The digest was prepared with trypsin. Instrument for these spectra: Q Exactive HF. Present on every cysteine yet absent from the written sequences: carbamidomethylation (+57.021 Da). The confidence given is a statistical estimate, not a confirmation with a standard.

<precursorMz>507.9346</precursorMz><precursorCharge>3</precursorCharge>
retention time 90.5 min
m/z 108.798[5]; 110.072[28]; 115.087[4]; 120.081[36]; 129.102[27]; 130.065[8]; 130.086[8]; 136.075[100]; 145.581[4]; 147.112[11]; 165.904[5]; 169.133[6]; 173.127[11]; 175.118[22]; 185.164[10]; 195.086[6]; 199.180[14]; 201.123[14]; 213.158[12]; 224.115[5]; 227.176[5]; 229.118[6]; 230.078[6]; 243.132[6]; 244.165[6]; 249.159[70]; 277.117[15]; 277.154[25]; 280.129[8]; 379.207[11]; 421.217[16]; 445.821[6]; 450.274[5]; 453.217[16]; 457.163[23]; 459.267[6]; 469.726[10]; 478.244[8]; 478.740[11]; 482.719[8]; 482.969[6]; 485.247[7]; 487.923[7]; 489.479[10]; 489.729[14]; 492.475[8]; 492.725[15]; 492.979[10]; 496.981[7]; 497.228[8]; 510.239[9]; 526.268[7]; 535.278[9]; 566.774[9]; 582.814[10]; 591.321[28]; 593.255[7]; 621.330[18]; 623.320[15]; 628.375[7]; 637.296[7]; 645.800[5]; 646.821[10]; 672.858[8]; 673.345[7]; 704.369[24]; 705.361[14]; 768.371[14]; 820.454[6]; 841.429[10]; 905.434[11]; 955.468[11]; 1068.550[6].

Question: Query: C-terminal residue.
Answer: R, arginine.

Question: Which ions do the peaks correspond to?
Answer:
110.072: Imm-H
120.081: Imm-F
136.075: Imm-Y
175.118: y1
199.180: internal LL-CO
227.176: internal LL
243.132: internal LE
249.159: a2
277.154: b2
379.207: y3
421.217: y7-CH4SO++
453.217: y7++
510.239: y8++
566.774: y9++
591.321: y10-CH4SO++
621.330: y5
623.320: y10++
704.369: y6-CH4SO
768.371: y6
841.429: y7-CH4SO
905.434: y7
955.468: y8-CH4SO
1068.550: y9-CH4SO

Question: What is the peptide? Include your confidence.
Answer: LYLLNHM[+15.9949]LEGFR (99%)

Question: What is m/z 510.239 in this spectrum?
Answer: The annotation at m/z 510.239 is y8++, which stands for the last 8 residues (NHMLEGFR), charge 2+.